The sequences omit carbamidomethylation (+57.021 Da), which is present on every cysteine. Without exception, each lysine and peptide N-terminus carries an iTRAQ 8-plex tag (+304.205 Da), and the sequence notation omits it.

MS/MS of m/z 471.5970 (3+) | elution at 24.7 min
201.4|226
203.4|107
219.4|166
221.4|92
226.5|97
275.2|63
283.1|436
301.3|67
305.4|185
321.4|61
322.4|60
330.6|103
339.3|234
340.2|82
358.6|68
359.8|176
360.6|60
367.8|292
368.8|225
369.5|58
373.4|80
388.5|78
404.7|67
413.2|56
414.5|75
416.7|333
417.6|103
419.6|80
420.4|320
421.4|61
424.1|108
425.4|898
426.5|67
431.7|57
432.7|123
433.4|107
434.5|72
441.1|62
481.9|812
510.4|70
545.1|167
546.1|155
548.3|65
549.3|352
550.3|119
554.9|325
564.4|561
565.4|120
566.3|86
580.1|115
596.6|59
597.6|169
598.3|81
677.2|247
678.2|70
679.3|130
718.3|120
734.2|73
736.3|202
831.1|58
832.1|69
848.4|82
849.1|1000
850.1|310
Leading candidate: DEQGDLK 0.99
Modifications: only the fixed ones
Calculated mass: 1411.7768 Da
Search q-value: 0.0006
Precursor neutral mass: 1411.769 Da
Residues the ladder does not order: D1-E2
Peak identities: {"b4^2+": 367.8, "b5^2+": 425.4, "y5^2+": 432.7, "b6^2+": 481.9, "b2": 549.3, "b2 iso1": 550.3, "y2": 564.4, "y2 iso1": 565.4, "b3": 677.2, "b3 iso1": 678.2, "y3": 679.3, "b4": 734.2, "y4": 736.3, "b5": 849.1, "b5 iso1": 850.1}

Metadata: The biological source of the sample is Rattus rattus. The sample: material: INS-1E insulinoma cells; strain: INS-1E. The digesting enzyme was trypsin. Fragment spectra were generated by CID and measured on LTQ Orbitrap Velos. Low-resolution MS/MS; allow 0.5 m/z on fragment masses.